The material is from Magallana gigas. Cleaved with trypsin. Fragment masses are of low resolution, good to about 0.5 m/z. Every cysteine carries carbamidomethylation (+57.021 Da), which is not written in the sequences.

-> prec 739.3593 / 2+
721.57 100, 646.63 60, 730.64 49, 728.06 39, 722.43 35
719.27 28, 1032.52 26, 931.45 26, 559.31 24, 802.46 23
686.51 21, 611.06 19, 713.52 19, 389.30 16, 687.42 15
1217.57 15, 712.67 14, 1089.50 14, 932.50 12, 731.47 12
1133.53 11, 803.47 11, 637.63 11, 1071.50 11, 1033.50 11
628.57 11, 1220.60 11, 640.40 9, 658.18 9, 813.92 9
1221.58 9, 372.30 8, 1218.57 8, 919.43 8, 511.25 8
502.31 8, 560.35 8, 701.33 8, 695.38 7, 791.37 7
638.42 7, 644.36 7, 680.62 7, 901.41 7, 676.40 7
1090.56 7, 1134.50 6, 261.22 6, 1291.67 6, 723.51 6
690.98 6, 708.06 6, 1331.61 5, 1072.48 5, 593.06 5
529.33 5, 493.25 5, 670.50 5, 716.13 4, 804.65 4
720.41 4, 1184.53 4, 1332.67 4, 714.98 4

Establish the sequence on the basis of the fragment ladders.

Precursor neutral mass is 1476.704 Da (m/z 739.3593, charge state 2+).

y-ion series, C-terminus onward, starting at 19.018 (water plus a proton):
y2 261.22: +242.20 = a gap that may be E + L/I, or K/Q + N (this step gives no order)
y3 389.30: +128.08 = K/Q
y4 502.31: +113.01 = L/I
y5 559.31: +57.00 = G
y6 687.42: +128.11 = K/Q
y7 802.46: +115.04 = D
y8 931.45: +128.99 = E
y9 1032.52: +101.07 = T
y10 1133.53: +101.01 = T
y11 1220.60: +87.07 = S
y12 1291.67: +71.07 = A
Interval from the last y ion to the full peptide (MH+): 186.04 = a gap that may be W, or A + D, or E + G, or S + V (this step gives no order)

The b ladder begins at 1.007 (a proton) and is read from the N-terminus:
b? 676.40: +675.39 = an open gap
b? 791.37: +114.97 = D
b? 919.43: +128.06 = K/Q
b? 1089.50: +170.07 = a gap that may be A + V, or G + L/I (this step gives no order)
b? 1217.57: +128.07 = K/Q
b? 1331.61: +114.04 = N
From: last b ion; to: whole peptide (MH+ - H2O); difference: 128.09 = K/Q

So far the sequence reads [186.04 Da]ASTTED(K/Q)GL(K/Q)N(K/Q), with masses in place of the unread parts. Any L could be I.

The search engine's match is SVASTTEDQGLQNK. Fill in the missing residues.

186.04 = SV (calculated 186.100)
Peptide mass: 1476.706 Da (calculated).

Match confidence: 99%
Peak annotations:
261.22 y2
389.30 y3
502.31 y4
559.31 y5
687.42 y6
802.46 y7
931.45 y8
1032.52 y9
1133.53 y10
1220.60 y11
611.06 y11++
1291.67 y12
646.63 y12++
676.40 b7
791.37 b8
919.43 b9
1089.50 b11
1217.57 b12
1331.61 b13
670.50 y6-NH3
529.33 b6-H2O
901.41 b9-H2O
1071.50 b11-H2O
730.64 precursor-H2O++
560.35 y5 isotope
803.47 y7 isotope
932.50 y8 isotope
1033.50 y9 isotope
1090.56 b11 isotope
1134.50 y10 isotope
1218.57 b12 isotope
1221.58 y11 isotope
1332.67 b13 isotope